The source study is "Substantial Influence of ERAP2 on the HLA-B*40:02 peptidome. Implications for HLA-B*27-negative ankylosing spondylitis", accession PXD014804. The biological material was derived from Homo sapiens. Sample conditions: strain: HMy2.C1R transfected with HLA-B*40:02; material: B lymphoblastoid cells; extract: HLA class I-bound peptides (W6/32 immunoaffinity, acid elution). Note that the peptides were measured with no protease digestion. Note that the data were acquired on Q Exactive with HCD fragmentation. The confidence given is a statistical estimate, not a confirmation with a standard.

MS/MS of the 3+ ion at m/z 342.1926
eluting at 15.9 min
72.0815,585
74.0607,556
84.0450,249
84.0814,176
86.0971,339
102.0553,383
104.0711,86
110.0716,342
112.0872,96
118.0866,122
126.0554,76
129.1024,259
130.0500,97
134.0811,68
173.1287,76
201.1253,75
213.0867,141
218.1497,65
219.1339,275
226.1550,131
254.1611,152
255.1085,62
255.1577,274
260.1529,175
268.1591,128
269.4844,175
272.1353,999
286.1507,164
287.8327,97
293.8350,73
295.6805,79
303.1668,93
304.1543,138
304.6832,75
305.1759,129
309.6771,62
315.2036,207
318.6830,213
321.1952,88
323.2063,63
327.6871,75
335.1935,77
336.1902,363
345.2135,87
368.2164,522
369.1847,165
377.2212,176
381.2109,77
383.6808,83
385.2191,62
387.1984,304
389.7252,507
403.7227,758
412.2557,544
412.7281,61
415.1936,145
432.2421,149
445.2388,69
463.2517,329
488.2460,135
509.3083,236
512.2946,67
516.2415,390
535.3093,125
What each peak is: {"y1 +V": 118.0866, "y2 +T": 219.1339, "y6++": 327.6871, "y7++ +V": 377.2212, "b2 +RD": 272.1353, "b6++": 335.1935, "b7++ +H": 403.7227, "y2-H2O": 201.1253, "y6-H2O++": 318.6830, "y7-H2O++": 368.2164, "b2-NH3": 255.1085, "b8-H2O++": 445.2388, "prec-H2O+++": 336.1902, "V immonium": 72.0815, "T immonium": 74.0607, "H immonium": 110.0716, "R-NH3 immonium": 112.0872}
Proposed sequence: RDVRAAHTV (confidence 0.99)
Modifications: none
Chemical formula: C42H73N17O13
Calculated monoisotopic mass: 1023.5574 Da
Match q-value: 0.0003
Protein's organism: Homo sapiens
Precursor neutral mass: 1023.556 Da
Likely also present: RETEPPPKA, charge 3, m/z 342.18; its peaks: y2 218.1497, b2 286.1507, y3 315.2036, b3 387.1984, y4 412.2557, y5 509.3083, b4 516.2415